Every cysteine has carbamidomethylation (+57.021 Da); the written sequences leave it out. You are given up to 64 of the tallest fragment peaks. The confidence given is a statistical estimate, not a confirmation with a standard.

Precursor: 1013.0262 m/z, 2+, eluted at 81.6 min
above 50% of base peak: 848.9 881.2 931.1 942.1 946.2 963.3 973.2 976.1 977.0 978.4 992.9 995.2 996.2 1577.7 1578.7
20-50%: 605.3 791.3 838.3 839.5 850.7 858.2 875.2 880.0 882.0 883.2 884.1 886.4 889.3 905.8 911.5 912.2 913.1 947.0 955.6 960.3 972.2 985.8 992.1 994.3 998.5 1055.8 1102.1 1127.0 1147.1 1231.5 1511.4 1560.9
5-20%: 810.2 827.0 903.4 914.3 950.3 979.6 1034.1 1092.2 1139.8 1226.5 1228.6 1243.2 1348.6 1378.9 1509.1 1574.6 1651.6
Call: AAPAHPTYAEMVAEAIAALK (0.90)
Modifications: none
Chemical formula: C91H145N23O27S
Monoisotopic mass: 2024.0401 Da
Explained intensity: 14%
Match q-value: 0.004
Measured neutral mass: 2024.038 Da
Assignments:
- 942.1: y18(2+)
- 1577.7: y15
- 1578.7: y15 isotope
- 858.2: y16(2+)
- 998.5: y10-H2O
- 791.3: b8-H2O

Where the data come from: The protease used was trypsin. Tandem mass spectra were obtained by CID. Fragment tolerance: 0.5 m/z.